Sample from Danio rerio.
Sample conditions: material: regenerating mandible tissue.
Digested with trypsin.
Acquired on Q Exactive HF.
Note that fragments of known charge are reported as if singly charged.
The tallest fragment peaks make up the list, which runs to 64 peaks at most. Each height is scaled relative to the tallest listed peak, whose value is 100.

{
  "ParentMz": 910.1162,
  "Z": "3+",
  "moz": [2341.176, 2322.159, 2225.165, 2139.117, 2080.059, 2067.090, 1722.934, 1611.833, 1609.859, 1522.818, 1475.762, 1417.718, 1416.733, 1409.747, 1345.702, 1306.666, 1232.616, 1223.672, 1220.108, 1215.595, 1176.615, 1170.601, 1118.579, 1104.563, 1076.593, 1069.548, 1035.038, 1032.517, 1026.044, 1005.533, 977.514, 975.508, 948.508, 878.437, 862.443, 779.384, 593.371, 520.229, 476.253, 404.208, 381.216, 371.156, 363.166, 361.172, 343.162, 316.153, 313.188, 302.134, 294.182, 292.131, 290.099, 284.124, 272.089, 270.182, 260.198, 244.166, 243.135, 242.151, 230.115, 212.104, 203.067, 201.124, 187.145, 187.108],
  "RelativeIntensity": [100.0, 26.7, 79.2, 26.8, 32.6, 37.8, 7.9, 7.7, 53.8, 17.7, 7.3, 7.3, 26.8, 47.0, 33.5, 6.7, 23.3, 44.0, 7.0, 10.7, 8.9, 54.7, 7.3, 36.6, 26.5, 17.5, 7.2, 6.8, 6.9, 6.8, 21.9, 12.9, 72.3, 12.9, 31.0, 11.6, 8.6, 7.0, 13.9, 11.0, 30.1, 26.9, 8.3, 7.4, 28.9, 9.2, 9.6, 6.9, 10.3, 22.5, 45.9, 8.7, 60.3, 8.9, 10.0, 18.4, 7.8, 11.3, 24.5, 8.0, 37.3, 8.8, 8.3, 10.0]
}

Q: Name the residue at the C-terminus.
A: Residue: lysine (K).

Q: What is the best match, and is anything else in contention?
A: SDSVDSANTEISLWFKPEELVSFK (confidence 99%)

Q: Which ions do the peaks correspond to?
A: int. SV at 187.108 | int. IS at 201.124 | b2 at 203.067 | int. EI at 243.135 | b3-H2O at 272.089 | int. DSV-H2O at 284.124 | b3 at 290.099 | y2 at 294.182 | int. DSV at 302.134 | b4-H2O at 371.156 | y3 at 381.216 | y5 at 593.371 | y8 at 948.508 | y18²⁺ at 1069.548 | y9 at 1076.593 | y19-NH3²⁺ at 1104.563 | y20²⁺ at 1170.601 | y21²⁺ at 1220.108 | y10 at 1223.672 | y11 at 1409.747 | y12 at 1522.818 | y13 at 1609.859 | y14 at 1722.934 | y17 at 2067.090 | y19 at 2225.165 | y20-H2O at 2322.159

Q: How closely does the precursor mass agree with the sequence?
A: The mass error is -0.4 ppm, as the calculated m/z is 910.1166.

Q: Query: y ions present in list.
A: y2, y3, y5, y8, y9, y10, y11, y12, y13, y14, y17, y18, y19, y20 and y21.

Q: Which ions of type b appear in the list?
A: b2 and b3.

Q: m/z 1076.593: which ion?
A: The ion observed at m/z 1076.593 is y9. It represents the last 9 residues (KPEELVSFK), charge 1+.